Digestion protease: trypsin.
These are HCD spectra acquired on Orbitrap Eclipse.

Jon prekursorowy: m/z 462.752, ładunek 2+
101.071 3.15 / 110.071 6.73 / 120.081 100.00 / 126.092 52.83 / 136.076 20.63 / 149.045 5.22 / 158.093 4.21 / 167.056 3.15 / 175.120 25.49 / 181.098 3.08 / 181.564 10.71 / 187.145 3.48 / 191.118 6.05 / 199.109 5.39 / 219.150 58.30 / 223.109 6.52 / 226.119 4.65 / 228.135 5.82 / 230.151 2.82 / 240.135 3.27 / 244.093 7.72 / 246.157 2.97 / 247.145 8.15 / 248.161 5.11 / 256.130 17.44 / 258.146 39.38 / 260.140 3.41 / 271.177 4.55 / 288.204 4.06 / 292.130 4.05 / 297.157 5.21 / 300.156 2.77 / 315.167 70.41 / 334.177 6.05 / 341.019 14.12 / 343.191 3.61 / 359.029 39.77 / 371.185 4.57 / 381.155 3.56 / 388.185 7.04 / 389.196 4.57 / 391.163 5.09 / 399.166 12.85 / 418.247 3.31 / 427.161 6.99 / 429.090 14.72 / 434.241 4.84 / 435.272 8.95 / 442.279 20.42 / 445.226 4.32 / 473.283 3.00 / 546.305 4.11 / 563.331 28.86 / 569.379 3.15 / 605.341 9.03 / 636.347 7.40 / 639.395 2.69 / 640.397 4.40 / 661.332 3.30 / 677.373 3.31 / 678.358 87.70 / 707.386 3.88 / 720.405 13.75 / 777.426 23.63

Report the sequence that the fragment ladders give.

The precursor at m/z 462.752 with charge 2+ has a neutral mass of 923.489 Da.

We read the y series from the C-terminus, starting from water plus a proton (19.018):
y1 175.120: +156.102 = R
y2 288.204: +113.084 = L/I
y3 435.272: +147.068 = F
y4 563.331: +128.059 = Q
y5 678.358: +115.027 = D
y6 777.426: +99.068 = V
Going from the last y ion to the whole peptide (MH+): 147.07 = F

The peptide that matches is FVDQFIR, with a calculated mass of 923.487 Da. These steps cannot tell L from I.

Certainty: 99%
Marked peaks:
101.071,imm. Q
120.081,imm. F
158.093,y1-NH3
175.120,y1
219.150,a2
244.093,int DQ
247.145,b2
271.177,y2-NH3
288.204,y2
334.177,a3
391.163,int DQF
418.247,y3-NH3
435.272,y3
546.305,y4-NH3
563.331,y4
661.332,y5-NH3
678.358,y5
777.426,y6